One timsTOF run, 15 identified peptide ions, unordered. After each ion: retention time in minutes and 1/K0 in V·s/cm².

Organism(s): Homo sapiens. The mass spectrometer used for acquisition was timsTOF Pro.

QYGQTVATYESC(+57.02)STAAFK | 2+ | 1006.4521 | 50.7 min | 1.159
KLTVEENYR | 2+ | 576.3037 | 24.4 min | 0.916
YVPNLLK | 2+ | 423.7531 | 45.6 min | 0.790
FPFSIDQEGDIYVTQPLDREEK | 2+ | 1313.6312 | 78.8 min | 1.329
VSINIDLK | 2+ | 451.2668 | 53.3 min | 0.809
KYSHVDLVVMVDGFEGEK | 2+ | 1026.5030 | 64.7 min | 1.182
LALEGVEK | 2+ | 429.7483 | 35.8 min | 0.785
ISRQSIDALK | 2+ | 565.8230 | 47.9 min | 0.885
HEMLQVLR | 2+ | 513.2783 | 36.9 min | 0.861
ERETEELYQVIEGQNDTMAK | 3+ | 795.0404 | 62.3 min | 1.001
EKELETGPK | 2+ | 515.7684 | 7.2 min | 0.830
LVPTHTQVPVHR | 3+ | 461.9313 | 26.2 min | 0.783
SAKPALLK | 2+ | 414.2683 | 16.6 min | 0.847
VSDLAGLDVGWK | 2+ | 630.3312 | 67.0 min | 0.922
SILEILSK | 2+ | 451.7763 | 66.1 min | 0.792